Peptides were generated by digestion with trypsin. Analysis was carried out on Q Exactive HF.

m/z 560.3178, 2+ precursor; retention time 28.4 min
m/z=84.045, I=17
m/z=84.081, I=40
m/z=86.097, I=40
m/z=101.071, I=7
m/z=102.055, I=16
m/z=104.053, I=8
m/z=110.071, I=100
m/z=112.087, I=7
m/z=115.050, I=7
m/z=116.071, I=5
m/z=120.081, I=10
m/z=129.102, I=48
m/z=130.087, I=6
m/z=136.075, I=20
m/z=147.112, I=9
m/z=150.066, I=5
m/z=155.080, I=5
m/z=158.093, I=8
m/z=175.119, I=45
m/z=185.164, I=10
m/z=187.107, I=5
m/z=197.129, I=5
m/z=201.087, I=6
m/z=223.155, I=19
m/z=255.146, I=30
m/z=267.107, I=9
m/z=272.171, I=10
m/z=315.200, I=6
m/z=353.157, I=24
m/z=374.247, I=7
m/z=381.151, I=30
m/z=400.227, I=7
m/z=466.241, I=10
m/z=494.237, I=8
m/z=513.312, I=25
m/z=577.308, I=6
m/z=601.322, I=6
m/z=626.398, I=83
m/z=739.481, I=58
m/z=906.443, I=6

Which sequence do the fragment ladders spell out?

The precursor appears at m/z 560.3178 with charge 2+; its neutral mass is 1118.621 Da.

The y series goes from the C-terminus, and its starting value is water plus a proton (19.018):
y1 175.119: +156.101 = R
y2 272.171: +97.052 = P
y3 400.227: +128.056 = Q
y4 513.312: +113.085 = L/I
y5 626.398: +113.086 = L/I
y6 739.481: +113.083 = L/I
How far from the last y ion to MH+? 380.15 = residues left unassigned

b ladder, starting at 1.007 for a proton, read from the N-terminus:
b 115.050: +114.043 = a gap consistent with N, or G + G
b 381.151: +266.101 = a mass that would fit E + H
b 494.237: +113.086 = L/I

That gives [114.043 Da][266.101 Da]LLLQPR; these steps do not settle the rest. Read L as L or I.

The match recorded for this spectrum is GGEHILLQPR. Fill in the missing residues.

114.043: GG, 114.043 by calculation
266.101: EH, 266.102 by calculation
Calculated mass 1118.620 Da; observed 1118.621 Da.

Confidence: 0.99
Ion assignments:
- y1, 175.119
- y2, 272.171
- y3, 400.227
- y4, 513.312
- y5, 626.398
- y6, 739.481
- b2, 115.050
- b4, 381.151
- b5, 494.237
- y1-NH3, 158.093
- y2-NH3, 255.146
- a4, 353.157
- a5, 466.241
- internal EH, 267.107
- Imm-E-H2O, 84.045
- Imm-L/I, 86.097
- Imm-Q, 101.071
- Imm-E, 102.055
- Imm-H, 110.071
- Imm-R-NH3, 112.087